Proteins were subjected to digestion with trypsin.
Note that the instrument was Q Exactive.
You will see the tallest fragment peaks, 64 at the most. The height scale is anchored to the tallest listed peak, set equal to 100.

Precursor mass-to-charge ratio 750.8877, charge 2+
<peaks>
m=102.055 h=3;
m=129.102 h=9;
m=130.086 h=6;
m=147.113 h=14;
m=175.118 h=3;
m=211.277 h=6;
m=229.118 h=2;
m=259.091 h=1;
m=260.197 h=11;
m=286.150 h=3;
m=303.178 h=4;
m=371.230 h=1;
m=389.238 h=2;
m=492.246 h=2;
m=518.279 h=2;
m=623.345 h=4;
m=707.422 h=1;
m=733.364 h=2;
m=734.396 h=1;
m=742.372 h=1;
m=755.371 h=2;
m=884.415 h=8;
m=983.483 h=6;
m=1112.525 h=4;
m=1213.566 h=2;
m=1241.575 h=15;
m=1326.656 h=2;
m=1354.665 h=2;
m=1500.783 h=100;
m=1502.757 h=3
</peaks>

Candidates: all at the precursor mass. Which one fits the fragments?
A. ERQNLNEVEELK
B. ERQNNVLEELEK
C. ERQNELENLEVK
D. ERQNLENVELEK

Option A.

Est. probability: 99%
Identified fragments: 147.113 y(1), 260.197 y(2), 389.238 y(3), 518.279 y(4), 286.150 b(2), 755.371 b(6), 884.415 b(7), 983.483 b(8), 492.246 b(8)^2, 1112.525 b(9), 1241.575 b(10), 1354.665 b(11), 129.102 y(1)-H2O, 130.086 y(1)-NH3, 371.230 y(3)-H2O, 102.055 a(1), 1213.566 a(10), 1326.656 a(11), 742.372 prec-NH3^2